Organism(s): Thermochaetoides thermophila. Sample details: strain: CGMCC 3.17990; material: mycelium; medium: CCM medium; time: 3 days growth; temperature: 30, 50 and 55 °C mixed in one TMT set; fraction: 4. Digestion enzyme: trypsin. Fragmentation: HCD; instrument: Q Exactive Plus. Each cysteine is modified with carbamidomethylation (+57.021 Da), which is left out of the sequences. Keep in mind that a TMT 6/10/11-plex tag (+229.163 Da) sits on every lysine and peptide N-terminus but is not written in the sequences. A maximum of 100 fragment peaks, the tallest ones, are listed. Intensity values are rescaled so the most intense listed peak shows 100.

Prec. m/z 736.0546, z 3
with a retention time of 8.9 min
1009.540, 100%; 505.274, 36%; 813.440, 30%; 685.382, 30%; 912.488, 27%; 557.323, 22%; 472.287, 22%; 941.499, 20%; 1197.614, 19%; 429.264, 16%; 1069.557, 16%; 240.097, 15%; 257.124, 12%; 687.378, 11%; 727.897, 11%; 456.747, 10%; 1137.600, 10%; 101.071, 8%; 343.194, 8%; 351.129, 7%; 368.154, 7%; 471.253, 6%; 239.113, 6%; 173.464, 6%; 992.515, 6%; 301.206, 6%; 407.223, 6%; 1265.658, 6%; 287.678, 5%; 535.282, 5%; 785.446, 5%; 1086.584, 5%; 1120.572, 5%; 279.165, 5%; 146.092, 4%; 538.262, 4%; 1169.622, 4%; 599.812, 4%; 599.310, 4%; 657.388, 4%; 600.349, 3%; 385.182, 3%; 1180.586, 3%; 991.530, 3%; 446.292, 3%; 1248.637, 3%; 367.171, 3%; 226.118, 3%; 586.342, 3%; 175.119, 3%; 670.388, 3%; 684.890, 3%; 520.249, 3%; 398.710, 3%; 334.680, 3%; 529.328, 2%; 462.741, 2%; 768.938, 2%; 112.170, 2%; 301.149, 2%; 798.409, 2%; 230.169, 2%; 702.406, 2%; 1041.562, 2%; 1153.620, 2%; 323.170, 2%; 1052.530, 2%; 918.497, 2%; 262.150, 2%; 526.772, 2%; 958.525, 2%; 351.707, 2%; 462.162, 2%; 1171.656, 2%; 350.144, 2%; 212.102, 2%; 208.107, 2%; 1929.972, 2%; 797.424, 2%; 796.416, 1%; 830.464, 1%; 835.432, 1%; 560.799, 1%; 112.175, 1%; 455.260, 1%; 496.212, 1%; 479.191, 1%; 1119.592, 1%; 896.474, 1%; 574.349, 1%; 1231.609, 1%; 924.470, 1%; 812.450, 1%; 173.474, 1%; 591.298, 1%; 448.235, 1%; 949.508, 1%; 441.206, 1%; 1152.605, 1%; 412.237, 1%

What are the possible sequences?
AQQQQQQQPPQSQPLSR
Confidence in the match: confident

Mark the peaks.
y1+ (175.12); y2+ (262.15); y4+ (472.29); y5+ (600.35); y6+ (687.38); y8+ (912.49); y8++ (456.75); y9+ (1009.54); y9++ (505.27); y10+ (1137.60); y11+ (1265.66); b1+ (301.21); b2+ (429.26); b3+ (557.32); b4+ (685.38); b5+ (813.44); b6+ (941.50); b7+ (1069.56); b8+ (1197.61); y4-NH3+ (455.26); y7-H2O+ (797.42); y7-NH3+ (798.41); y8-NH3++ (448.24); y9-H2O+ (991.53); y9-NH3+ (992.52); y10-H2O+ (1119.59); y10-NH3+ (1120.57); y11-NH3+ (1248.64); b2-NH3+ (412.24); b5-NH3+ (796.42); b6-NH3+ (924.47); b7-NH3+ (1052.53); b8-NH3+ (1180.59); a3+ (529.33); a4+ (657.39); a5+ (785.45); a7+ (1041.56); a8+ (1169.62); int(QP) (226.12); int(QQ) (257.12); int(QPP) (323.17); int(QQQ) (385.18); int(PQSQ) (441.21); int(PPQSQ) (538.26); imm(Q) (101.07); intact tag (230.17)

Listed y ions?
y1, y2, y4, y5, y6, y8, y9, y10 and y11.

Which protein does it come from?
Putative spindle pole body component alp6 protein (CTHT_0063320, G0SED1, Chaetomium thermophilum), residues 824 to 840.

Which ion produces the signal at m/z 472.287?
m/z 472.287: y4+, the last 4 residues (PLSR), charge 1+.